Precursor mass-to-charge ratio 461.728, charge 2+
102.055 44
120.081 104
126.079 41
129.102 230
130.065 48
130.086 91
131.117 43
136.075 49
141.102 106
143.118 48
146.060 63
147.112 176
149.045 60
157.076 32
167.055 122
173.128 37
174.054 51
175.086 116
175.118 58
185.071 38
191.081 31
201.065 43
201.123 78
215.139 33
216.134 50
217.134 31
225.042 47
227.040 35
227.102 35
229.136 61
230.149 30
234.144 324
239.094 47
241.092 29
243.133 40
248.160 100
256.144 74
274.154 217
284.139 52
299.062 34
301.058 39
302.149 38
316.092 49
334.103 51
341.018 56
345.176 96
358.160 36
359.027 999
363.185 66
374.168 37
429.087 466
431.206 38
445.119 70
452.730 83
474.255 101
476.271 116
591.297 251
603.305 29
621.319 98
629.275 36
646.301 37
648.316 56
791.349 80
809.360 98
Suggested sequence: IW(+31.99)DLESK
Confidence: 0.90
Modifications: dioxidation on W2
Molecular formula: C41H63N9O15
Theoretical neutral mass: 921.4444 Da
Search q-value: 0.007
Protein: Uncharacterized protein (AXG93_3096s1080, A0A176W725)
Location: 259-265
Species: Marchantia polymorpha
Neutral mass: 921.441 Da
Order not shown by the fragments: none
Explained peaks:
102.055 E immonium
129.102 y1-H2O
130.086 y1-NH3
147.112 y1
216.134 y2-H2O
234.144 y2
345.176 y3-H2O
358.160 DLE internal
363.185 y3
476.271 y4
591.297 y5
791.349 y6-H2O
809.360 y6

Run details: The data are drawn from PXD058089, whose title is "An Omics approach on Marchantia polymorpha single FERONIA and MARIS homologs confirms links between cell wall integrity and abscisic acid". Organism of origin: Marchantia polymorpha. The study compares Marchantia polymorpha knock-down mutants of the FERONIA homolog (Mpfer-1) and the MARIS homolog (Mpmri-1) with wild-type Tak-1 and Tak-2 by transcriptomics and proteomics. It asks how these cell wall integrity components regulate defense and abscisic acid responses. The sample: run type: fraction series; material: thallus with rhizoids; pooled conditions: Tak-1, Tak-2, Mpfer-1, Mpmri-1; extract: strong cation exchange fractionation; fraction: SCX fraction 6. Digestion enzyme: trypsin. Data were collected with HCD fragmentation on Q Exactive Plus.